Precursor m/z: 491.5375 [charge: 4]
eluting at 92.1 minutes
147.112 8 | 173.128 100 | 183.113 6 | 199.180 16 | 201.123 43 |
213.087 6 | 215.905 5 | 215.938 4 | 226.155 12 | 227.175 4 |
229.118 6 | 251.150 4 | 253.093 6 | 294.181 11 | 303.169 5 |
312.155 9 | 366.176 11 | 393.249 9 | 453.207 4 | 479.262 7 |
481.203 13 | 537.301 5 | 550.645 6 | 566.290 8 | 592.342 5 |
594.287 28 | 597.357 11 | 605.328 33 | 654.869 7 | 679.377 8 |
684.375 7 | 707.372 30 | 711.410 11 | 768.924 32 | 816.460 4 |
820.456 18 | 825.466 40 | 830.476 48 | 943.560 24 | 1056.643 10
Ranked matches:
1) ISLLDLDHIIPKPN(deam)VFK [98%]
Chemical formula: C93H151N21O25
Precursor error: +1.0 ppm
Bond coverage: 13 of 16
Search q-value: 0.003
Measured neutral mass: 1962.121 Da
Residues the ladder does not order: I1-S2, P11-K12, P13-N14
Marked peaks:
m/z 173.128: a2
m/z 830.476: y7
m/z 201.123: b2
m/z 825.466: y14++
m/z 605.328: y5
m/z 768.924: y13++
m/z 943.560: y8
m/z 199.180: int LL-CO
m/z 481.203: int DLDH
m/z 226.155: int PK
m/z 294.181: y2
m/z 366.176: int LDH
m/z 711.410: y12++
m/z 597.357: y10++
m/z 1056.643: y9
m/z 393.249: y3
m/z 312.155: int PN(deam)V
m/z 147.112: y1
m/z 479.262: int LDHI
m/z 654.869: y11++
m/z 684.375: int PKPN(deam)VF
m/z 229.118: int LD
m/z 550.645: y14+++
m/z 213.087: int PN(deam)
m/z 183.113: b2-H2O
m/z 253.093: int DH
m/z 537.301: int PKPN(deam)V
m/z 303.169: y5++
m/z 251.150: int HI
m/z 227.175: int LL
m/z 816.460: y14-H2O++

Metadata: The protein sample was treated with trypsin for digestion. These are HCD spectra acquired on Q Exactive HF-X.